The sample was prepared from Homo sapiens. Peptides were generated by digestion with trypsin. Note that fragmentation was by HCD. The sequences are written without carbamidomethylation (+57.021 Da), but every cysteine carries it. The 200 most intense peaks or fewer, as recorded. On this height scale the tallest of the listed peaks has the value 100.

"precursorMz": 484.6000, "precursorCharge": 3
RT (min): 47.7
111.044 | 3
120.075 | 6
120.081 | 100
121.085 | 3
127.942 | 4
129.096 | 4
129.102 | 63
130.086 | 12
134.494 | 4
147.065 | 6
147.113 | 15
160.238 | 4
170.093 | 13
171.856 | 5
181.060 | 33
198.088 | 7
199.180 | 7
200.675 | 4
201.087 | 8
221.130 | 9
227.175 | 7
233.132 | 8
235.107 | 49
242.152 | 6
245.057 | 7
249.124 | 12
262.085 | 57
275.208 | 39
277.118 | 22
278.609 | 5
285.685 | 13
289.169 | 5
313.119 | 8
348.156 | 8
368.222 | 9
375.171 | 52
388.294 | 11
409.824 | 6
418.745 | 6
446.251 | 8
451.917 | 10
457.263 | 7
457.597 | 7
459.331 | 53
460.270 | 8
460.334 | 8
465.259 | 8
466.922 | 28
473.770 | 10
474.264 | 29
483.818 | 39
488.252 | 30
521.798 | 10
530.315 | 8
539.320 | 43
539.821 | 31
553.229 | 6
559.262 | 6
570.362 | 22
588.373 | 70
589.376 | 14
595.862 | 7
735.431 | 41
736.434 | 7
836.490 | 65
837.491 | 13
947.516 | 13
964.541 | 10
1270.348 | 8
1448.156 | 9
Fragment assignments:
- y1 +K, 147.113
- y2 +K, 275.208
- y3 +I, 388.294
- y4 +A, 459.331
- y5 +E, 588.373
- y6 +F, 735.431
- y6++, 368.222
- y7 +T, 836.490
- y7++, 418.745
- y8 +Q, 964.541
- y9++ +L, 539.320
- y10++ +L, 595.862
- b2 +NM[Oxidation], 262.085
- b3 +L, 375.171
- b4 +L, 488.252
- y1-H2O, 129.102
- y1-NH3, 130.086
- y5-H2O, 570.362
- y5-H2O++, 285.685
- y8-NH3, 947.516
- y8-H2O++, 473.770
- y8-NH3++, 474.264
- y9-H2O++, 530.315
- b2-CH4SO, 198.088
- b2-NH3, 245.057
- LL-CO internal, 199.180
- EA internal, 201.087
- TF-CO internal, 221.130
- LL internal, 227.175
- LQ internal, 242.152
- TF internal, 249.124
- FE internal, 277.118
- FEA internal, 348.156
- imm. F, 120.081
- imm. F isotope, 121.085
- y4 isotope, 460.334
- y9++ isotope, 539.821
- y5 isotope, 589.376
- y6 isotope, 736.434
- y7 isotope, 837.491
Candidates, best first:
#1 NM[Oxidation]LLQTFEAIKK (very likely)
Elemental formula: C65H110N16O19S; Theoretical neutral mass: 1450.7854 Da; Error: -5.0 ppm; Bonds covered: 10 of 11; From protein: Coiled-coil domain-containing protein 172 (CCDC172, P0C7W6); Neutral mass: 1450.778 Da